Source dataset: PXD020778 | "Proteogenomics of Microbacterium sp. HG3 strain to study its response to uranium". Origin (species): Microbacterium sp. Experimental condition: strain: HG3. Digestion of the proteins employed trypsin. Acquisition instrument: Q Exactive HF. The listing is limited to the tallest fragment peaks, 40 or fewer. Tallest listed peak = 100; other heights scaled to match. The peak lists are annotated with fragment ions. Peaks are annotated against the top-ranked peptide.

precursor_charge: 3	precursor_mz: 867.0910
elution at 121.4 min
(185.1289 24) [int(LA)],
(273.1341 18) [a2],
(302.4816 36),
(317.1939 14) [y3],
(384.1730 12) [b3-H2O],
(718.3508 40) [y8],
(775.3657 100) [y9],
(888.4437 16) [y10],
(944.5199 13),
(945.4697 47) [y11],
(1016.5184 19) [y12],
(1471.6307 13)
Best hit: NWTAADLDHFADLLAGLGGGEASAAR
Posterior probability: 60%
Also possible: none
Measured neutral mass: 2598.251 Da